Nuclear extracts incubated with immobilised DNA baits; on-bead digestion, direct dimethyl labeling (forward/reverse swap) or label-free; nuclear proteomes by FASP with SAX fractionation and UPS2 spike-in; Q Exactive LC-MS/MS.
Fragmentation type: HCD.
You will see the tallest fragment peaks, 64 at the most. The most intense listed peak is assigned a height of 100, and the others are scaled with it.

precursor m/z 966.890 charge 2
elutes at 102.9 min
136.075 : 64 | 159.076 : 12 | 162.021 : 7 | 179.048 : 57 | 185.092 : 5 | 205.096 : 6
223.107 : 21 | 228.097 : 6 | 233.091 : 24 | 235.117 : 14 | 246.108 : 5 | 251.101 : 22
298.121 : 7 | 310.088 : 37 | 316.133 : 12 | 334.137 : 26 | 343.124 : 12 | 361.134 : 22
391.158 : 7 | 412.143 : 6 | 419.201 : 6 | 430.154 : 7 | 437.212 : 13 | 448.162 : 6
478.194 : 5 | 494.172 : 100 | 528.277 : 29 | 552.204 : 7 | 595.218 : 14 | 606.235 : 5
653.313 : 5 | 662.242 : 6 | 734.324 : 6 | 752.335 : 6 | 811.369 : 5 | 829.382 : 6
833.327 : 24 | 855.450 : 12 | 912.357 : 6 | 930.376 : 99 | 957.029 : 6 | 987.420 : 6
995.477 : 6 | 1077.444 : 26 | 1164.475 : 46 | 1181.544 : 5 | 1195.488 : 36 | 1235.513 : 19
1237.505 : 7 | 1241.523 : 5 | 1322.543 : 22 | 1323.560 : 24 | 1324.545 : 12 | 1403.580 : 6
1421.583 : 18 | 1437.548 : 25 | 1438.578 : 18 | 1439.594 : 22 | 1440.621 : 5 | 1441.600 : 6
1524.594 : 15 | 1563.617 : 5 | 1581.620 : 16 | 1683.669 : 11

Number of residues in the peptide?
18 amino acid residues.

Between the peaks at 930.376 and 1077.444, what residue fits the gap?
For a gap of 147.068, the match is phenylalanine (F), with residue mass 147.068.

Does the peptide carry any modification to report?
Yes. Modification list: carbamidomethylation on C18.

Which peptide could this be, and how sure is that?
YSTGSDSASFPHTTPSMC[Carbamidomethyl] (high, 99%)

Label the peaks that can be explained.
imm. Y: 136.075
int(TG): 159.076
y1: 179.048
int(PS): 185.092
a2: 223.107
int(STG-H2O): 228.097
b2-H2O: 233.091
int(PH): 235.117
int(STG): 246.108
b2: 251.101
int(PSM-H2O): 298.121
y2: 310.088
int(PSM): 316.133
b3-H2O: 334.137
int(TGSD): 361.134
b4-H2O: 391.158
int(PHTT): 437.212
b5-H2O: 478.194
y4: 494.172
y5: 595.218
y7: 833.327
y8-H2O: 912.357
y8: 930.376
y9: 1077.444
y10: 1164.475
y11: 1235.513
b12: 1237.505
y12: 1322.543
b14-H2O: 1421.583
b14: 1439.594
y14: 1524.594
y15-H2O: 1563.617
y15: 1581.620

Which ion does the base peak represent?
The ion at m/z 494.172 is y4, corresponding to the last 4 residues (PSMC), charge 1+.

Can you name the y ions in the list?
y1, y2, y4, y5, y7, y8, y9, y10, y11, y12, y14 and y15.

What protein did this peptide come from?
Poly(rC)-binding protein 2 (PCBP2, Q15366), residues 200 to 217.

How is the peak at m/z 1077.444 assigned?
The identity of the m/z 1077.444 peak is y9: the last 9 residues (FPHTTPSMC), charge 1+.